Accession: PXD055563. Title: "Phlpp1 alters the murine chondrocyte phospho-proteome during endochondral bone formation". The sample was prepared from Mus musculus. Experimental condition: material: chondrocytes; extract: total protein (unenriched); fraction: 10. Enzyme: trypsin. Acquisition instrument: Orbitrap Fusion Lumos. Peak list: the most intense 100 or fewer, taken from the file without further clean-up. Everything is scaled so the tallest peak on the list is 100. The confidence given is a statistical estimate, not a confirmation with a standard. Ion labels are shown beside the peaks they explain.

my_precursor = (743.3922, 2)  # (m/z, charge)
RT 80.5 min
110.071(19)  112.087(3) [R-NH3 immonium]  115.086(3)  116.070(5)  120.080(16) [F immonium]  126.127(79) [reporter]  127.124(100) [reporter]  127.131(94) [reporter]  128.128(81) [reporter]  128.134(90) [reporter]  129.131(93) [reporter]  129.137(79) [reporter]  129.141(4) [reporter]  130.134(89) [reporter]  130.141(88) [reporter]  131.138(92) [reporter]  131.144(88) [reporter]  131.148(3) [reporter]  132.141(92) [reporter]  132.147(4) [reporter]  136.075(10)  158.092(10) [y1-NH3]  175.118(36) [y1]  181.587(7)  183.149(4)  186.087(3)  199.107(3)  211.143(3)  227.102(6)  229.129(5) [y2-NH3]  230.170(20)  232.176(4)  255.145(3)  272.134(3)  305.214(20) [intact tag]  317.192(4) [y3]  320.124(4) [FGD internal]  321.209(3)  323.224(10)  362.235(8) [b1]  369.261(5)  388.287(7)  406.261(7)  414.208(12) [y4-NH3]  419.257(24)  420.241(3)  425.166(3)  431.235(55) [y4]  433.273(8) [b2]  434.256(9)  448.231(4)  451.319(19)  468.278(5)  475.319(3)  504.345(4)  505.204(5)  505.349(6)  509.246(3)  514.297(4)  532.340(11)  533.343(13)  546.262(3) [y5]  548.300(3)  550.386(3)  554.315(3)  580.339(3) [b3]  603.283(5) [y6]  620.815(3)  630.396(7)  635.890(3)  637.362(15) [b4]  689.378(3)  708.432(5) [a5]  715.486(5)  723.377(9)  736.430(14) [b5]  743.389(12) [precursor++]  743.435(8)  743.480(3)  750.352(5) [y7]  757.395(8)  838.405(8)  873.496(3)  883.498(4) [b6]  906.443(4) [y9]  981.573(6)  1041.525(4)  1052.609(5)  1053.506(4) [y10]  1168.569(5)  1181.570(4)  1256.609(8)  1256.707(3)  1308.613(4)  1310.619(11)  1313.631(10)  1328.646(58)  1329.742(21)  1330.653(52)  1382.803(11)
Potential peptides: {"(+304.21)-GAFGVFGDNAAR": "99%"}
Chemical formula: C60[13C]7H101N17[15N]2O19; Calculated mass: 1484.7697 Da; Bond coverage: 10 of 11; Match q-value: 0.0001; Protein's organism: Mus musculus; Neutral mass: 1484.770 Da; Residues whose order the peaks leave open: none